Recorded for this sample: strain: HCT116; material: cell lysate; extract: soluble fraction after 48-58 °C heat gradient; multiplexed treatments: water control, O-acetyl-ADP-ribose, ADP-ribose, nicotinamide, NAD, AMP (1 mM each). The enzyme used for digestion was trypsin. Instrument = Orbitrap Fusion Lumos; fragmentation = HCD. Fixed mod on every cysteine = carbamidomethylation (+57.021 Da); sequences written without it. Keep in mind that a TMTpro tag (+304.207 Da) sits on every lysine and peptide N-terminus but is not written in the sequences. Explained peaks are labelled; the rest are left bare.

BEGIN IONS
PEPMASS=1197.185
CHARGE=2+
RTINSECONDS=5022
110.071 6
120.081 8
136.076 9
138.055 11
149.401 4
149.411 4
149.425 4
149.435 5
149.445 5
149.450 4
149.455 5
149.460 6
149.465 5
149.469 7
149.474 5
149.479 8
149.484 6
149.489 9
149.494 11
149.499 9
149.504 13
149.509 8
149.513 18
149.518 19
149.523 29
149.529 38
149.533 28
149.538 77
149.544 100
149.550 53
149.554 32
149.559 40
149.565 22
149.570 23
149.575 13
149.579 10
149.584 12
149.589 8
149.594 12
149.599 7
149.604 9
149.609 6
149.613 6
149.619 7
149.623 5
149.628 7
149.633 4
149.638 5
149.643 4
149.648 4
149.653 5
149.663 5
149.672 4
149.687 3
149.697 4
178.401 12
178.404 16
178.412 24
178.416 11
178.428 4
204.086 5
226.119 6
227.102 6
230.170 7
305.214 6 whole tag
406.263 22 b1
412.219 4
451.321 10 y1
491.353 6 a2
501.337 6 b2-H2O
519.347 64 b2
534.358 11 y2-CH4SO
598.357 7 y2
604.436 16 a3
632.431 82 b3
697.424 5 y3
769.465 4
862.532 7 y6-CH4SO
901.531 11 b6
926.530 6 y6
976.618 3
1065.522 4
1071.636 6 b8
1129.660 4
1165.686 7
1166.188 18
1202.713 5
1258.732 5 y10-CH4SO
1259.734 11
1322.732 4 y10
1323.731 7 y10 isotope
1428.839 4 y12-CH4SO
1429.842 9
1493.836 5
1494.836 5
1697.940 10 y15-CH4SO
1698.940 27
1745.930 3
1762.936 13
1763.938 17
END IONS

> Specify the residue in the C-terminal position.
That is lysine (K).

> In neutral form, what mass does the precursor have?
The value is 2392.355 Da, the product of (m/z − 1.00728) and 2.

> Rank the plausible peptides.
TLIPGDGIGPEISAAVM[+15.9949]K
Estimated probability: 0.99